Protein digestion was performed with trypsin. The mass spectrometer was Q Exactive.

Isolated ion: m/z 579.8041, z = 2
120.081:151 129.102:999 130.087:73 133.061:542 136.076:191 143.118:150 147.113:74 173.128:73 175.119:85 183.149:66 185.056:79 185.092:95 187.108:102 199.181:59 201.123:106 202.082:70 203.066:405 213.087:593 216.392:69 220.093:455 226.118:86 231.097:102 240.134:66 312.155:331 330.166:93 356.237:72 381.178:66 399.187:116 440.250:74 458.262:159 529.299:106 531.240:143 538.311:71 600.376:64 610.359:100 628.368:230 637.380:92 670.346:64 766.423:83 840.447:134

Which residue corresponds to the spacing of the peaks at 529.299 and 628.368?
Observed 99.069, residue mass 99.068, matched to valine (V).

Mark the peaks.
  133.061 y1+
  220.093 y2+
  531.240 y5+
  529.299 b5+
  628.368 b6+
  840.447 b8+
  202.082 y2-H2O+
  203.066 y2-NH3+
  610.359 b6-H2O+
  143.118 a2+
  600.376 a6+
  312.155 int. VPD
  330.166 int. TEV
  399.187 int. PDVS
  458.262 int. KTEV

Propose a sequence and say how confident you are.
GIKTEVPDVSN
Confidence in the match: 99%
Could also be: n/a

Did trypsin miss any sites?
1: after K3.